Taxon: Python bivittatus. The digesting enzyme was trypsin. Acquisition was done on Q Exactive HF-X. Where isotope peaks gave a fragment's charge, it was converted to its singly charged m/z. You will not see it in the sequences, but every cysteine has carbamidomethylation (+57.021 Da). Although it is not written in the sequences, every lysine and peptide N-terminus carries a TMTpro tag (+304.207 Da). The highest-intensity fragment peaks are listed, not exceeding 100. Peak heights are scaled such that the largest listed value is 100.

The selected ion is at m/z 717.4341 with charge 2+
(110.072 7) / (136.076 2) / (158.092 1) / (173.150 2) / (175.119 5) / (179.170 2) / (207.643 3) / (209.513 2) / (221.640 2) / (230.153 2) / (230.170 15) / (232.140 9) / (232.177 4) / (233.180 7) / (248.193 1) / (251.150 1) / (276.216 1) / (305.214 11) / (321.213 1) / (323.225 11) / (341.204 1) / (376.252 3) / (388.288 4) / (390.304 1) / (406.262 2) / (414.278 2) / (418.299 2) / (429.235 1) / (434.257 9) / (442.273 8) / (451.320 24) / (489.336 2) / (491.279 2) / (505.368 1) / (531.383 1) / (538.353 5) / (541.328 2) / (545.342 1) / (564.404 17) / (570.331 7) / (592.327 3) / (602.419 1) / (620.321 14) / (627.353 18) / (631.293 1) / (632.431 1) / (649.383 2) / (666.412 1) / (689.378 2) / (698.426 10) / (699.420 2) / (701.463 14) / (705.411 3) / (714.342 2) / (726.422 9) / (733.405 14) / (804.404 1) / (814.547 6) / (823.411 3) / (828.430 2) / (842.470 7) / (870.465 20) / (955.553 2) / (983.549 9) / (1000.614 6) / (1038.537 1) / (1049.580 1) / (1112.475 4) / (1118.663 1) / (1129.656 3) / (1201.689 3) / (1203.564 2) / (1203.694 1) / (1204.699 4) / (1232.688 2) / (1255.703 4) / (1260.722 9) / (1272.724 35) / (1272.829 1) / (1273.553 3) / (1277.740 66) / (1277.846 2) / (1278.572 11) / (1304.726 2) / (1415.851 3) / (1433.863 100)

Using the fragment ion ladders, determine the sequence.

The precursor at m/z 717.4341 with charge 2+ has a neutral mass of 1432.854 Da.

In the y series, reading runs from the C-terminus and begins at water plus a proton (19.018):
y1 451.320: +432.302 = K(+304.21)
y2 564.404: +113.084 = L/I
y3 701.463: +137.059 = H
y4 814.547: +113.084 = L/I
y ion 1000.614: +186.067 = possibly W, or A + D, or E + G
The whole peptide (MH+) lies 433.25 above the last y ion, matching E with the terminal +304.21

Take a proton (1.007) as the start and read the b series from the N-terminus:
b1 434.257: +433.250 = E with the terminal +304.21
b2 491.279: +57.022 = G
b3 620.321: +129.042 = E
b4 733.405: +113.084 = L/I
b5 870.465: +137.060 = H
b6 983.549: +113.084 = L/I
From the last b ion to the whole peptide (MH+ - H2O): 432.30 = K(+304.21)

Answer: the peptide is EGELHLK, with calculated mass 1432.854 Da. Note that the steps do not separate L from I.

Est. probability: 0.99
Fragment matches: 110.072 = immonium H, 305.214 = intact tag, 406.262 = a1, 434.257 = b1, 451.320 = y1, 491.279 = b2, 564.404 = y2, 592.327 = a3, 620.321 = b3, 701.463 = y3, 705.411 = a4, 733.405 = b4, 814.547 = y4, 842.470 = a5, 870.465 = b5, 955.553 = a6, 983.549 = b6, 1000.614 = y6, 1433.863 = p